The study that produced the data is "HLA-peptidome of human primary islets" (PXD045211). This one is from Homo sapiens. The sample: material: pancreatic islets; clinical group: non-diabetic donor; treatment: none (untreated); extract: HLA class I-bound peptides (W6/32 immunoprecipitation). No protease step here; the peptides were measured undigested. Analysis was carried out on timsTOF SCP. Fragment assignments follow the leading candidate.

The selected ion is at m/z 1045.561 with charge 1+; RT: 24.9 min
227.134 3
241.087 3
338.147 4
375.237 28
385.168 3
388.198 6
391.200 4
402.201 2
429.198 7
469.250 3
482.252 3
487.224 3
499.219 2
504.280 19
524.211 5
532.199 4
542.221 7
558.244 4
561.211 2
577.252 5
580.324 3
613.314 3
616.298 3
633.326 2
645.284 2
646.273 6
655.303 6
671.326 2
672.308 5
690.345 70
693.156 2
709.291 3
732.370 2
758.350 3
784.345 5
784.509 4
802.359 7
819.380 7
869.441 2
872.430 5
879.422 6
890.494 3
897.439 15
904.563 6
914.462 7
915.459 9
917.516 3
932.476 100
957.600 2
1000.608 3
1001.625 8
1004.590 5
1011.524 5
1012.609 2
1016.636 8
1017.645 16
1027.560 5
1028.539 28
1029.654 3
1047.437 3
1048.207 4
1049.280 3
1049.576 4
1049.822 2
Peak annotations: 375.237 y3, 504.280 y4, 633.326 y5, 690.345 y6, 819.380 y7, 932.476 y8, 671.326 b6, 758.350 b7, 914.462 b8, 616.298 y5-NH3, 802.359 y7-NH3, 915.459 y8-NH3, 897.439 b8-NH3, 1027.560 precursor-H2O, 1028.539 precursor-NH3, 429.198 internal LEGE
Peptide call: LLEGEESRL
ID confidence: low, 50%
Alternatives: LLEGEESRI, low, 50%
I/L variants: identical fragment masses.
Precursor neutral mass: 1044.554 Da